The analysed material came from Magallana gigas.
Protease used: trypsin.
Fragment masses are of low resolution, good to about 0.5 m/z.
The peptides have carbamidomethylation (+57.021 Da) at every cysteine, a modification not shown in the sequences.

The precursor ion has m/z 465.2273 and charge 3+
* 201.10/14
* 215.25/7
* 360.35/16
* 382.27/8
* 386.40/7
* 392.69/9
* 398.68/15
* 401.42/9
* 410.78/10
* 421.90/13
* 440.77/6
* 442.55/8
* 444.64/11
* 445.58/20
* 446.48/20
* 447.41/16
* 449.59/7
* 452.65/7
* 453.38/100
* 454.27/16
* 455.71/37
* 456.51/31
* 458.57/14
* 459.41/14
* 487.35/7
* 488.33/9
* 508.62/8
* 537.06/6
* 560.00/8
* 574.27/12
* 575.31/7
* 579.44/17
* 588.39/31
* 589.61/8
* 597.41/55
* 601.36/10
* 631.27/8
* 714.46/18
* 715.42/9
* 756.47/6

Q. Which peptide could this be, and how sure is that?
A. VTPFEGSTSQGGAR
Conf.: almost certain
Also possible: none close

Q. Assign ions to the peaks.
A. 201.10 b2 | 360.35 y4 | 382.27 y8^2 | 401.42 b8-18^2 | 488.33 y5 | 574.27 b5 | 588.39 y12-18^2 | 597.41 y12^2 | 601.36 b13-18^2 | 631.27 b6

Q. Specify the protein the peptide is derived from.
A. Dihydrolipoyllysine-residue succinyltransferase component of 2-oxoglutarate dehydrogenase complex, mitochondrial (A0A8W8I7C5), residues 248 to 261; the same sequence is also encoded elsewhere (other genes: 5).

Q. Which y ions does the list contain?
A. y4, y5, y8 and y12.

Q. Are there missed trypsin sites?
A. No site was missed.

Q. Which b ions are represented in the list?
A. b2, b5 and b6.